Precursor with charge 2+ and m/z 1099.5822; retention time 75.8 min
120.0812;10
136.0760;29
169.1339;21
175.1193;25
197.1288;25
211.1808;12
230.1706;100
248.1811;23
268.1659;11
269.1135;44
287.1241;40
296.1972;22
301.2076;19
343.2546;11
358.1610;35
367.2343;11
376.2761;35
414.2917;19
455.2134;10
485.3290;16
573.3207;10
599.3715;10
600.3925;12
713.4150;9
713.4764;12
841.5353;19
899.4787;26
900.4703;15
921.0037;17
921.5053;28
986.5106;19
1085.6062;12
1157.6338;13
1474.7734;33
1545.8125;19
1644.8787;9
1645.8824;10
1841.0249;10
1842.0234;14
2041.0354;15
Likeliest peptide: [+229.1629]-SQGAFSLTIGTPEALYGTR
Posterior probability: 0.60
Alternatives: another sequence or form, 0.40
Fragment annotation:
120.0812;10 "imm F"
136.0760;29 "imm Y"
169.1339;21 "none"
175.1193;25 "y1"
197.1288;25 "none"
211.1808;12 "none"
230.1706;100 "cleaved tag"
248.1811;23 "none"
268.1659;11 "none"
269.1135;44 "none"
287.1241;40 "none"
296.1972;22 "none"
301.2076;19 "none"
343.2546;11 "none"
358.1610;35 "none"
367.2343;11 "none"
376.2761;35 "none"
414.2917;19 "none"
455.2134;10 "none"
485.3290;16 "none"
573.3207;10 "b4"
599.3715;10 "none"
600.3925;12 "none"
713.4150;9 "none"
713.4764;12 "none"
841.5353;19 "none"
899.4787;26 "none"
900.4703;15 "none"
921.0037;17 "none"
921.5053;28 "none"
986.5106;19 "none"
1085.6062;12 "none"
1157.6338;13 "none"
1474.7734;33 "none"
1545.8125;19 "none"
1644.8787;9 "none"
1645.8824;10 "none"
1841.0249;10 "none"
1842.0234;14 "none"
2041.0354;15 "none"

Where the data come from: In terms of species, the sample is from Synechococcus elongatus PCC 7942 = FACHB-805. Experimental condition: strain: PCC 7942. Protein cleavage by trypsin. Mass spectrometer: Q Exactive HF.